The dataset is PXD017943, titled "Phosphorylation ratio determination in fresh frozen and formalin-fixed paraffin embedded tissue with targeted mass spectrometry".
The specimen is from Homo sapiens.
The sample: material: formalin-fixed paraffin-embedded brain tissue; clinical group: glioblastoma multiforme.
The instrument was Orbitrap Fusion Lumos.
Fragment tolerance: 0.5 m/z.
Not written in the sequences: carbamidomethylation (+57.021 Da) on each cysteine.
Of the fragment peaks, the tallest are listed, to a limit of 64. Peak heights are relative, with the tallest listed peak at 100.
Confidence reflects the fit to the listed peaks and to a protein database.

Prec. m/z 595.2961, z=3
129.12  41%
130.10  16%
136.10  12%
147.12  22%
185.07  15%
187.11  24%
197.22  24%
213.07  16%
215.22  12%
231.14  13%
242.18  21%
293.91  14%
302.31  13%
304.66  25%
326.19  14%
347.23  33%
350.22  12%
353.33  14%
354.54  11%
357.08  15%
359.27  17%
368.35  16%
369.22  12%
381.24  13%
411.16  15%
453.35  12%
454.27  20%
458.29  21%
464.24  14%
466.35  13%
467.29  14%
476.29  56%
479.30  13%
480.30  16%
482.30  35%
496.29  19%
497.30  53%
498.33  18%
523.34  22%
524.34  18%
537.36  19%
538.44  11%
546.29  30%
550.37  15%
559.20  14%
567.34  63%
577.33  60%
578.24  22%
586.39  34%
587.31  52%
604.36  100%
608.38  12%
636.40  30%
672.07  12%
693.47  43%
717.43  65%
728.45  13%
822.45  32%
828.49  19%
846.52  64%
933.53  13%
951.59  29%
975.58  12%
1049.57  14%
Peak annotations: 147.12 y1+; 347.23 y3+; 476.29 y4+; 604.36 y5+; 717.43 y6+; 359.27 y6++; 846.52 y7+; 975.58 y8+; 231.14 b2+; 129.12 y1-H2O+; 242.18 y2-H2O+; 458.29 y4-H2O+; 587.31 y5-NH3+; 672.07 y12-H3PO4++; 728.45 y13-H3PO4++; 213.07 b2-H2O+; 326.19 b3-H2O+; 454.27 b4-H2O+
Shortlist:
1. ETLKS(+79.97)LGEEIQESLK | firm, 99%
Modified residues: phosphorylation on S5
Formula: C73H127N18O31P
Theoretical neutral mass: 1782.8652 Da
Explained intensity: 38%
Bonds covered: 8 of 14
Protein: Nestin (NES, P48681)
Position in protein: 544-558
Species: Homo sapiens
Order not shown by the fragments: E1-T2, L3-G7, S13-L14